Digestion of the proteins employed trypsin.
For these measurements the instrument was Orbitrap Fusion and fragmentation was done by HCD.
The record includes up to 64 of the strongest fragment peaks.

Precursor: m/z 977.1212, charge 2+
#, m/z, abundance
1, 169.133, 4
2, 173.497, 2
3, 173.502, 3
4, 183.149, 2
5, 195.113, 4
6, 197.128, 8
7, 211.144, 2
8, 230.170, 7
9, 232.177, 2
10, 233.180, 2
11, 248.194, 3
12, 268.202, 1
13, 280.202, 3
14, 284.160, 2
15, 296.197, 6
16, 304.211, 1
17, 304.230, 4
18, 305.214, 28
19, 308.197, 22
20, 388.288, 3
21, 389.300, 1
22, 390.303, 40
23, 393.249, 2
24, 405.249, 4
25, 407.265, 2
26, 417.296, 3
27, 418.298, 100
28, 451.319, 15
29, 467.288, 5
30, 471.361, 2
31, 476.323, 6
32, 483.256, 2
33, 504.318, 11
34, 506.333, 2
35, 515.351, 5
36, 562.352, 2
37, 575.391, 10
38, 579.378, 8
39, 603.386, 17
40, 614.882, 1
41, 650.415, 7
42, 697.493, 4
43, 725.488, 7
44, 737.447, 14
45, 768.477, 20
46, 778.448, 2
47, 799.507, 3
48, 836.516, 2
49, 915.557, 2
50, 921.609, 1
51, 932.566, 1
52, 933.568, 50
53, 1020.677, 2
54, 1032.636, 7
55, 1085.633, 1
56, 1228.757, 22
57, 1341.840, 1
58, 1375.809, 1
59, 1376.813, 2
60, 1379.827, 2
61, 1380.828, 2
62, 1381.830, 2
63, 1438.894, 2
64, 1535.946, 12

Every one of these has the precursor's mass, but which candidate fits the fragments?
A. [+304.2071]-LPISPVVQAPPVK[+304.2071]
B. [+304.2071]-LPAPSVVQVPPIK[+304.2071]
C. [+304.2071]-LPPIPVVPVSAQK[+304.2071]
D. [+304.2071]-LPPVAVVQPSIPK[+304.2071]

Answer: C

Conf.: 99%
Annotation: [(169.133, "internal PV-CO"), (183.149, "internal PI-CO"), (195.113, "internal PP"), (197.128, "internal PV"), (211.144, "internal PI"), (284.160, "internal PVS"), (296.197, "internal PVV"), (305.214, "cleaved tag"), (308.197, "internal PPI"), (390.303, "a1"), (393.249, "internal PVVP"), (405.249, "internal PPIP"), (407.265, "internal PIPV"), (418.298, "b1"), (451.319, "y1"), (467.288, "y6++"), (483.256, "internal PVSAQ"), (504.318, "internal PPIPV"), (506.333, "internal PIPVV"), (515.351, "b2"), (562.352, "y2-NH3"), (579.378, "y2"), (603.386, "internal PPIPVV"), (614.882, "y9++"), (650.415, "y3"), (697.493, "a4"), (725.488, "b4"), (737.447, "y4"), (768.477, "y12++"), (836.516, "y5"), (915.557, "y6-H2O"), (921.609, "b6"), (933.568, "y6"), (1020.677, "b7"), (1032.636, "y7"), (1228.757, "y9"), (1341.840, "y10"), (1438.894, "y11"), (1535.946, "y12")]